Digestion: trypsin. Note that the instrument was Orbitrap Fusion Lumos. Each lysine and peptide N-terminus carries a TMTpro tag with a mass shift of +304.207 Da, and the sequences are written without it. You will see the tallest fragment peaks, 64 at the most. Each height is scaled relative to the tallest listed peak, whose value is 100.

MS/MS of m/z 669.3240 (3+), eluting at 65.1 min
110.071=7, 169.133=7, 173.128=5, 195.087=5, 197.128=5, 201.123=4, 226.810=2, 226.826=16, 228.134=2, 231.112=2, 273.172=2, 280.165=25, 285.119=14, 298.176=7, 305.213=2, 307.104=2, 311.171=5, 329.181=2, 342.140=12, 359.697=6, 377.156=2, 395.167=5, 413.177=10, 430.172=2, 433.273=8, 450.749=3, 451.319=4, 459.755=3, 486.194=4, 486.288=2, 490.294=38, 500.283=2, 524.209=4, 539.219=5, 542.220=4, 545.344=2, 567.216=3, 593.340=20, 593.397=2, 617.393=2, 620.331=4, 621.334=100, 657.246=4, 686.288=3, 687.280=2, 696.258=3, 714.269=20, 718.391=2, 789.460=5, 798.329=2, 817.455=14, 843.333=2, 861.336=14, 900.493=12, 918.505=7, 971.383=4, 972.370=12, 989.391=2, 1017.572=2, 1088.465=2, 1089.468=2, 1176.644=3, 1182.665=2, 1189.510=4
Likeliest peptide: QGMPVTVQFGDEAGHE
Estimated probability: 0.99
Chemical formula: C80[13C]7H133N21[15N]2O29S
Theoretical neutral mass: 2004.9536 Da
Intensity explained: 84%
Backbone bonds with an ion: 14 of 15
Order taken from the database: H15-E16
Assigned peaks:
mz,ion
621.334,b3
490.294,b2
280.165,int. PVT-H2O
593.340,a3
714.269,y7
285.119,y2
817.455,b5
861.336,y8
342.140,y3
900.493,b6-H2O
972.370,y9-NH3
413.177,y4
433.273,b1
298.176,int. PVT
110.071,immonium H
918.505,b6
169.133,int. PV-CO
311.171,int. TVQ-H2O
197.128,int. PV
195.087,int. GH
173.128,int. VT-CO
789.460,a5
395.167,y4-H2O
542.220,y5
486.194,y9-H2O++
201.123,int. VT
971.383,y9-H2O
657.246,y6
1189.510,y11
524.209,y5-H2O
696.258,y7-H2O
228.134,int. VQ
329.181,int. TVQ
718.391,b4
1017.572,b7
305.213,intact tag
989.391,y9
843.333,y8-H2O
1088.465,y10